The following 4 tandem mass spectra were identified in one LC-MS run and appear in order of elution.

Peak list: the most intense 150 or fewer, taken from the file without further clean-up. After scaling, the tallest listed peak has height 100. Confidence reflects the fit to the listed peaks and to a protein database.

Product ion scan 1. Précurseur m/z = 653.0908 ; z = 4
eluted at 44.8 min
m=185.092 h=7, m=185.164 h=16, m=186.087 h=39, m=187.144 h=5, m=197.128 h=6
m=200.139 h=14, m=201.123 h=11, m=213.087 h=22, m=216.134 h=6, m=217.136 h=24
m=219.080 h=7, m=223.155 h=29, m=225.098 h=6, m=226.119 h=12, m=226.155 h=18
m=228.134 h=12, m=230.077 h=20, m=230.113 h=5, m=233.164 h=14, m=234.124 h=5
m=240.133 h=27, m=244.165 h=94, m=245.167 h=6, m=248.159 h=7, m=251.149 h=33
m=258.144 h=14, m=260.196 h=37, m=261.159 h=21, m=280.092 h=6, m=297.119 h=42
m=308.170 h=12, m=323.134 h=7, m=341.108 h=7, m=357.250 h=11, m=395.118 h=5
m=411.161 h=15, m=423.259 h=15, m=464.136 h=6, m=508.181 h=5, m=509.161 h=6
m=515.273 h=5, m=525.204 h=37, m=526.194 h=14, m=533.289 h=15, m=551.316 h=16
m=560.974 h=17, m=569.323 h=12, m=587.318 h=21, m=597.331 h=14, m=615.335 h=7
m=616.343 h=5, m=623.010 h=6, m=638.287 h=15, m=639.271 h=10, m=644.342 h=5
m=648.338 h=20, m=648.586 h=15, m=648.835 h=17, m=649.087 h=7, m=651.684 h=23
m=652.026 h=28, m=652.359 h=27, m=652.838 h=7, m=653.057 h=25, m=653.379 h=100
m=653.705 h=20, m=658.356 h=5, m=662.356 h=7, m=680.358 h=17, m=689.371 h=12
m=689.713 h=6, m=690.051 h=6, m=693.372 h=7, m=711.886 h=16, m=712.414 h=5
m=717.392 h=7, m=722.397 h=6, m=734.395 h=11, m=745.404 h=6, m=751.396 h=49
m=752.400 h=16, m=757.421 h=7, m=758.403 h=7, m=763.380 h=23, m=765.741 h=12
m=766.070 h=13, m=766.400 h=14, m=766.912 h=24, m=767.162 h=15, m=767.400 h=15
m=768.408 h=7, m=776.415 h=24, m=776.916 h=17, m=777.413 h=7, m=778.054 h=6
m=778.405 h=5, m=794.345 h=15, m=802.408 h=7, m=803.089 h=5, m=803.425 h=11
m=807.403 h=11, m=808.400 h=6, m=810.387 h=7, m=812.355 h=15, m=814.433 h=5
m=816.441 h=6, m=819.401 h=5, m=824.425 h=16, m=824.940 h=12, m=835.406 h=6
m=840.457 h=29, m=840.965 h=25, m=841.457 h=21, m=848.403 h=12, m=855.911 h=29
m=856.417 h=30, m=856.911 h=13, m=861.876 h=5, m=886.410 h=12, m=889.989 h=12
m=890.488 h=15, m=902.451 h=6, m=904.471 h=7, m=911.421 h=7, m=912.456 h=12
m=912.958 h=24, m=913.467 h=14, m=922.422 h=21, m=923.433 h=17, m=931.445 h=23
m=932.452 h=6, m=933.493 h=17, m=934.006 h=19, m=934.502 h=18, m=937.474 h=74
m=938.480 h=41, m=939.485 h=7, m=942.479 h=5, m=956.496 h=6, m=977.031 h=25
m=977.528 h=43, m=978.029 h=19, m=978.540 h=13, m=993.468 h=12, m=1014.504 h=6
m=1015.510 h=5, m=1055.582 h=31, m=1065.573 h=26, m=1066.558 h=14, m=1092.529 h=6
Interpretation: QGQDNLSSVKETQKKWAEQYLK at M+1 (probable)
Share of listed intensity explained: 44%
Neutral mass: 2608.334 Da (M+1 peak)
Fragment ions: 186.087 is b2+ | 200.139 is int NL-CO | 201.123 is int LS | 228.134 is int NL | 230.077 is int DN | 230.113 is int TQ | 240.133 is int KE-H2O | 258.144 is int KE | 260.196 is y2+ | 297.119 is b3-NH3+ | 411.161 is b4-H2O+ | 423.259 is y3+ | 525.204 is b5-H2O+ | 526.194 is b5-NH3+ | 533.289 is y8++ | 551.316 is y4+ | 597.331 is y9++ | 638.287 is b6-H2O+ | 639.271 is b6-NH3+ | 648.338 is prec-H2O++++ | 648.586 is prec-NH3++++ | 648.835 is prec-NH3++++ isotope | 649.087 is prec-NH3++++ 2nd isotope | 652.838 is prec++++ | 662.356 is y5-H2O+ | 680.358 is y5+ | 689.371 is y17+++ | 711.886 is y11++ | 751.396 is y6+ | 752.400 is y6+ isotope | 763.380 is b14-H2O++ | 765.741 is y19+++ | 766.070 is y19+++ isotope | 766.400 is y19+++ 2nd isotope | 767.400 is y12-H2O++ | 776.415 is y12++ | 776.916 is y12++ isotope | 777.413 is y12++ 2nd isotope | 812.355 is b8-H2O+ | 840.457 is y13++ | 840.965 is y13++ isotope | 889.989 is y14++ | 890.488 is y14++ isotope | 911.421 is b9-H2O+ | 933.493 is y15++ | 937.474 is y7+ | 938.480 is y7+ isotope | 939.485 is y7+ 2nd isotope | 977.031 is y16++ | 977.528 is y16++ isotope | 978.029 is y16++ 2nd isotope | 978.540 is y16++ 3rd isotope | 1065.573 is y8+

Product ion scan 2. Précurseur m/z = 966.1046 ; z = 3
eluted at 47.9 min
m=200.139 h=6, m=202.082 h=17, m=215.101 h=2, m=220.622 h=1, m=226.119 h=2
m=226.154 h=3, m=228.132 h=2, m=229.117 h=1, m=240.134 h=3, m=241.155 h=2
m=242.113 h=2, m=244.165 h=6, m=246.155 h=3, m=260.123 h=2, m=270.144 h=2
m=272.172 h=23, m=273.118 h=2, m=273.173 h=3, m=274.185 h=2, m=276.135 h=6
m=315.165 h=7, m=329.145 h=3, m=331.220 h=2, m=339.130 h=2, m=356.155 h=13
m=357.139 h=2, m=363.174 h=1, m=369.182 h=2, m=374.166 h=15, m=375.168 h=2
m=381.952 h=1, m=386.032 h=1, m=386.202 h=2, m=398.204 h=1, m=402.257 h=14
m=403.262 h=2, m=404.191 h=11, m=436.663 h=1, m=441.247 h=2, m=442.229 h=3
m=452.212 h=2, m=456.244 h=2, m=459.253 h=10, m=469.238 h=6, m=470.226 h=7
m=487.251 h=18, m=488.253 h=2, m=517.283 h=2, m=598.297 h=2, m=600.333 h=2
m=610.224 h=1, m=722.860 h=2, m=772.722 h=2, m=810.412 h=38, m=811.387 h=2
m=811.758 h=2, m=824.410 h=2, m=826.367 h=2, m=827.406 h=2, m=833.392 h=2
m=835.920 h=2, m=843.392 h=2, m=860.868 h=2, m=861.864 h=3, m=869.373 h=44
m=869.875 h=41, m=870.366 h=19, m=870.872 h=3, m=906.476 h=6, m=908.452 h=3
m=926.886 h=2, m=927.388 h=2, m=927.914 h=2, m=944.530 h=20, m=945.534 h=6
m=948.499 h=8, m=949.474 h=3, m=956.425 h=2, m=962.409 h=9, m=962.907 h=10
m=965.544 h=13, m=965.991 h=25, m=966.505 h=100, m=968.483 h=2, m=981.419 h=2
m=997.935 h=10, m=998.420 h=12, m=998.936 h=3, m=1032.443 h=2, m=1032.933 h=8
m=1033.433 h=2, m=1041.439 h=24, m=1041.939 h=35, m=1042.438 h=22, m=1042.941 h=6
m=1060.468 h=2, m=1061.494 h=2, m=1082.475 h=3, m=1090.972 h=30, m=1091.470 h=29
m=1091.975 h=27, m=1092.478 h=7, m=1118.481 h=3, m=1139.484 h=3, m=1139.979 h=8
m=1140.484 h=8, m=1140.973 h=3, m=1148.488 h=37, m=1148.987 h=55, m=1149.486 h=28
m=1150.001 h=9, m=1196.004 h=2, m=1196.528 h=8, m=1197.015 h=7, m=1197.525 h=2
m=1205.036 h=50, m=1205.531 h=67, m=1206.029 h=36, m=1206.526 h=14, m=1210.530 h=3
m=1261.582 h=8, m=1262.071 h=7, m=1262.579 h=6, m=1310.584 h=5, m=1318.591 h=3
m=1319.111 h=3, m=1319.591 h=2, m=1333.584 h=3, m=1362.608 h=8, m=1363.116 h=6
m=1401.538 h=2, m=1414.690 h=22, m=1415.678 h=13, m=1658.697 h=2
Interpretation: TASNIIDVSAADSQGMEQHEYMDRAR at M+1 (probable)
Share of listed intensity explained: 60%
Neutral mass: 2895.292 Da (M+1 peak)
Fragment ions: 200.139 is int NI-CO | 202.082 is int SN | 215.101 is int DV | 228.132 is int NI | 229.117 is int ID | 242.113 is b3-H2O+ | 246.155 is y2+ | 260.123 is b3+ | 273.118 is int ASN | 315.165 is int SNI | 356.155 is b4-H2O+ | 357.139 is b4-NH3+ | 374.166 is b4+ | 375.168 is b4+ isotope | 386.202 is int ASNI | 402.257 is y3+ | 403.262 is y3+ isotope | 456.244 is int NIID | 459.253 is a5+ | 469.238 is b5-H2O+ | 470.226 is b5-NH3+ | 487.251 is b5+ | 488.253 is b5+ isotope | 517.283 is y4+ | 600.333 is b6+ | 811.387 is y6+ | 860.868 is y14-NH3++ | 869.373 is y14++ | 869.875 is y14++ isotope | 926.886 is y15++ | 927.388 is y15++ isotope | 962.409 is y16++ | 962.907 is y16++ isotope | 1032.443 is y18-H2O++ | 1032.933 is y18-NH3++ | 1033.433 is y18-NH3++ isotope | 1041.439 is y18++ | 1041.939 is y18++ isotope | 1042.438 is y18++ 2nd isotope | 1042.941 is y18++ 3rd isotope | 1060.468 is y8-NH3+ | 1090.972 is y19++ | 1091.470 is y19++ isotope | 1091.975 is y19++ 2nd isotope | 1092.478 is y19++ 3rd isotope | 1139.484 is y20-H2O++ | 1139.979 is y20-NH3++ | 1140.484 is y20-NH3++ isotope | 1148.488 is y20++ | 1148.987 is y20++ isotope | 1149.486 is y20++ 2nd isotope | 1205.036 is y21++ | 1205.531 is y21++ isotope | 1206.029 is y21++ 2nd isotope | 1206.526 is y21++ 3rd isotope | 1261.582 is y22++ | 1318.591 is y23++

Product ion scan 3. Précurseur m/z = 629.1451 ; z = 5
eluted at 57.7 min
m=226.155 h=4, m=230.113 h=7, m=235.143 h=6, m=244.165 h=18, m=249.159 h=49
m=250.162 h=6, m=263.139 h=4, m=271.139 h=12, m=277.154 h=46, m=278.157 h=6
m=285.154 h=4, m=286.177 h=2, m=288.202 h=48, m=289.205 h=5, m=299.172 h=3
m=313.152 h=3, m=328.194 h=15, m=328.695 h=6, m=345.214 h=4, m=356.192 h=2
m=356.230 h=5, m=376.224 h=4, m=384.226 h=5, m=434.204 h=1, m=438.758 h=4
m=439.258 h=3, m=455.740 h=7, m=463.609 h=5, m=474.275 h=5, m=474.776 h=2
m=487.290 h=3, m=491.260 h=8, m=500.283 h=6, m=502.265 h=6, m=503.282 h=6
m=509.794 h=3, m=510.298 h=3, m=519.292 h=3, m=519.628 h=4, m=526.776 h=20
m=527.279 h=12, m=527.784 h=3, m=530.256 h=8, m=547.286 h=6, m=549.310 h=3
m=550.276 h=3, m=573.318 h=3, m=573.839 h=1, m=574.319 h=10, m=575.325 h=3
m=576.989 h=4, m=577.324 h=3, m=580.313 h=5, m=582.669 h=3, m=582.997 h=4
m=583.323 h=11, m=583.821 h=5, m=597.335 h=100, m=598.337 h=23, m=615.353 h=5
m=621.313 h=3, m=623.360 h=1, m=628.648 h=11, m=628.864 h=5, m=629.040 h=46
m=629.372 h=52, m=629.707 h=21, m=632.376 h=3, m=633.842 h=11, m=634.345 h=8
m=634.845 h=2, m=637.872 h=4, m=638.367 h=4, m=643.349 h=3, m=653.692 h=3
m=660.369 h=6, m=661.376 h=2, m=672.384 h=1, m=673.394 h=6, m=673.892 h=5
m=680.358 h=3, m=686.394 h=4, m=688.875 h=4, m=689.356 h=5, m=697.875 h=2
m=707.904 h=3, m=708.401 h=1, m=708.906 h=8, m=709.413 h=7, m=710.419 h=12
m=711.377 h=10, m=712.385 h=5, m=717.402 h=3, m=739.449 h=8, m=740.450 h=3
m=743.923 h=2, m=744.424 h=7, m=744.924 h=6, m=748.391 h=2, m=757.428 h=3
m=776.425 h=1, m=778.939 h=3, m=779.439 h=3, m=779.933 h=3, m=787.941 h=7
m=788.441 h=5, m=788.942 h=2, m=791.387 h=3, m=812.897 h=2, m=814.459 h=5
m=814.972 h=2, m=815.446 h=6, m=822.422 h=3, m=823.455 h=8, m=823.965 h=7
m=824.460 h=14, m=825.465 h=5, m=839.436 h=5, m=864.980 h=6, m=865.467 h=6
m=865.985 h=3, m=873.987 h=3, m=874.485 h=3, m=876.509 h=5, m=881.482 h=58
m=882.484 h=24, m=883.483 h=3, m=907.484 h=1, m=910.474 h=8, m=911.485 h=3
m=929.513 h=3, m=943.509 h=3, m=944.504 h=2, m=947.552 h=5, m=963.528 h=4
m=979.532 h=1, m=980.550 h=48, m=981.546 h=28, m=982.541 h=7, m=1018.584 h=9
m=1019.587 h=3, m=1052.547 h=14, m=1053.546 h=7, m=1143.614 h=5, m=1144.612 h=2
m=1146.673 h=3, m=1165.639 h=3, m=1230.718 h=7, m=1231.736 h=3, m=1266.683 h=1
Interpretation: LVQRLEHAAKQAAASATQTIAAAQHAASTPK at M+1 (probable)
Share of listed intensity explained: 35%
Neutral mass: 3140.689 Da (M+1 peak)
Fragment ions: 226.155 is y2-H2O+ | 230.113 is int AAS | 244.165 is y2+ | 249.159 is b4++ | 271.139 is int QAA | 286.177 is int TIA | 345.214 is y3+ | 356.192 is y7++ | 438.758 is b7++ | 439.258 is b7++ isotope | 455.740 is y9++ | 474.275 is b8++ | 474.776 is b8++ isotope | 491.260 is y10++ | 503.282 is y5+ | 509.794 is b9++ | 510.298 is b9++ isotope | 526.776 is y11++ | 527.279 is y11++ isotope | 527.784 is y11++ 2nd isotope | 549.310 is b16+++ | 573.839 is b10++ | 574.319 is y6+ | 575.325 is y6+ isotope | 582.997 is b17+++ | 583.323 is y12++ | 583.821 is y12++ isotope | 633.842 is y13++ | 634.345 is y13++ isotope | 634.845 is y13++ 2nd isotope | 637.872 is b11++ | 673.394 is b12++ | 673.892 is b12++ isotope | 688.875 is y14-H2O++ | 689.356 is y14-NH3++ | 697.875 is y14++ | 708.906 is b13++ | 709.413 is b13++ isotope | 711.377 is y7+ | 712.385 is y7+ isotope | 739.449 is b6+ | 740.450 is b6+ isotope | 744.424 is b14++ | 744.924 is b14++ isotope | 748.391 is y15++ | 778.939 is b15-H2O++ | 779.439 is b15-NH3++ | 787.941 is b15++ | 788.441 is b15++ isotope | 788.942 is b15++ 2nd isotope | 814.459 is b16-H2O++ | 822.422 is y8-NH3+ | 823.455 is b16++ | 839.436 is y8+ | 864.980 is b17-H2O++ | 865.467 is b17-NH3++ | 873.987 is b17++ | 874.485 is b17++ isotope | 876.509 is b7+ | 910.474 is y9+ | 911.485 is y9+ isotope | 947.552 is b8+ | 979.532 is b19-H2O++ | 1018.584 is b9+ | 1019.587 is b9+ isotope | 1052.547 is y11+ | 1053.546 is y11+ isotope | 1146.673 is b10+ | 1165.639 is y12+ | 1266.683 is y13+

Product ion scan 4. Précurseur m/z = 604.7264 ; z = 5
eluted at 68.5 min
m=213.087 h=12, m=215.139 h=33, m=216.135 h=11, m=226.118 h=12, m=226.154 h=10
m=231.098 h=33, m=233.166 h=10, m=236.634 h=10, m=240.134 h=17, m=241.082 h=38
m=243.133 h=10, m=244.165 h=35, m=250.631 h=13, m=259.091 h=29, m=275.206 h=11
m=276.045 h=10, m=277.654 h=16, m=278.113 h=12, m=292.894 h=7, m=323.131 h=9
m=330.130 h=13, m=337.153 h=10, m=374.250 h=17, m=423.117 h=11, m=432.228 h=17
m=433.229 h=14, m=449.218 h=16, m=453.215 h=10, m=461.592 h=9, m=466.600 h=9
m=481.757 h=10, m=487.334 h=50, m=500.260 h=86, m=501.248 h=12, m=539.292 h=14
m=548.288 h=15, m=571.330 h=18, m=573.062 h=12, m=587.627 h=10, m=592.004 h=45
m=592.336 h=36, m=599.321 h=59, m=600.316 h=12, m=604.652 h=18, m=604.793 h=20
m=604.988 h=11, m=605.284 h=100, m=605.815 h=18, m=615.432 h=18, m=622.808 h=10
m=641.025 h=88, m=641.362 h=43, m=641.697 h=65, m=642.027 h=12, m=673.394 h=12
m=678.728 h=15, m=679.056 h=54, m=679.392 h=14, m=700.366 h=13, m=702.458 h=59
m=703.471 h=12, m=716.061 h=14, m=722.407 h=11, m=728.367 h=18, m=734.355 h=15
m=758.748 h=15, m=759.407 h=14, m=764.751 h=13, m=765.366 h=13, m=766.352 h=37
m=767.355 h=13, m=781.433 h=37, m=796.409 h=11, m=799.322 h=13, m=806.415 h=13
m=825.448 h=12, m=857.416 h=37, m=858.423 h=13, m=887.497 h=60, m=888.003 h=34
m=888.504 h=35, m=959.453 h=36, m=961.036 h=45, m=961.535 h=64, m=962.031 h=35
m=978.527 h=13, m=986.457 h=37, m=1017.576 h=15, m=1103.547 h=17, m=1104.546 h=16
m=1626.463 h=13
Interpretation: QRSQVEEELFSVRVQMEELSKLKAR (probable)
Share of listed intensity explained: 48%
Neutral mass: 3018.596 Da
Fragment ions: 250.631 is b4++ | 374.250 is y3+ | 487.334 is y4+ | 500.260 is b4+ | 571.330 is a5+ | 592.004 is y15+++ | 592.336 is y15+++ isotope | 599.321 is b5+ | 615.432 is y5+ | 641.025 is y16+++ | 641.362 is y16+++ isotope | 641.697 is y16+++ 2nd isotope | 642.027 is y16+++ 3rd isotope | 678.728 is y17+++ | 702.458 is y6+ | 728.367 is b6+ | 764.751 is y19+++ | 857.416 is b7+ | 858.423 is b7+ isotope | 887.497 is y15++ | 888.003 is y15++ isotope | 888.504 is y15++ 2nd isotope | 961.036 is y16++ | 961.535 is y16++ isotope | 962.031 is y16++ 2nd isotope | 986.457 is b8+ | 1017.576 is y17++

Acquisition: This one is from Homo sapiens. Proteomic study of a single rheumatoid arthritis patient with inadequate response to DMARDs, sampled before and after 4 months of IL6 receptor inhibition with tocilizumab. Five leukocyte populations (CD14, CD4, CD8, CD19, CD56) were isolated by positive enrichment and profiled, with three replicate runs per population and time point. Conditions of this sample: clinical group: rheumatoid arthritis; material: CD14+ monocytes; method: LC-MS/MS Q Exactive. Digestion was done with trypsin. The technique used to fragment the peptides was HCD.